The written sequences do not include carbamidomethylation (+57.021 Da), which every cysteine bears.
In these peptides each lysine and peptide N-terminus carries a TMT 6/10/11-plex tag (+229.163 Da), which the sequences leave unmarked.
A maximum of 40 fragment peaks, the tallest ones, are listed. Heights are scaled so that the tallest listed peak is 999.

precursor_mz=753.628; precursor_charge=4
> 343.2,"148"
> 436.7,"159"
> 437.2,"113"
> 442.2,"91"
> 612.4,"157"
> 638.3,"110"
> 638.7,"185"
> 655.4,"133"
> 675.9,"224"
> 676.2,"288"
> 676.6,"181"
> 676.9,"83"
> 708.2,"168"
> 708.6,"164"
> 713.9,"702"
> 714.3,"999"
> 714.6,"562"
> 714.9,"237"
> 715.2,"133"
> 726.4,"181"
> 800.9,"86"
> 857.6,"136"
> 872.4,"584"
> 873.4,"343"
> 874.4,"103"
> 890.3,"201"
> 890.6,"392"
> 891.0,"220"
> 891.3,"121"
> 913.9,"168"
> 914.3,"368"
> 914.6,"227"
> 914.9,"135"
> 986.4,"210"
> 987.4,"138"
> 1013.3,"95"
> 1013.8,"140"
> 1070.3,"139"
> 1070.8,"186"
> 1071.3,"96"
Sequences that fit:
1) TGSGGPGNHPHGPDASAEGLNPYGLVAPR	90%
Modified residues: only the fixed ones
Molecular formula: C127[13C]4H200N39[15N]O42
Calculated monoisotopic mass: 3010.4848 Da
Matched intensity: 49%
Cleavages seen: 6 of 28
Source protein: Fermitin family homolog 3 (FERMT3, Q86UX7)
Species: Homo sapiens
Order not fixed by the main ion series: T1-L20, P22-Y23, G24-L25, P28-R29
Annotated peaks:
mz,ion
343.2,y3
436.7,y8++
442.2,y4
612.4,y6
676.2,b20+++
714.3,b21+++
800.9,b23+++
857.6,b25+++ or b8
872.4,y8
873.4,y8 iso1
890.6,b26+++
914.3,b27+++
986.4,y9
987.4,y9 iso1
1013.8,b20++
1070.8,b21++

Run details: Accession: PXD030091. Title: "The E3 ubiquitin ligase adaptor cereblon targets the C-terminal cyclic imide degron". Species listed for the study: Homo sapiens and Bos taurus. The sample: strain: MM.1S; material: cells. The proteins were cleaved with trypsin. Fragmentation by CID; spectra measured on Orbitrap Fusion Lumos. Fragment masses are of low resolution, good to about 0.5 m/z.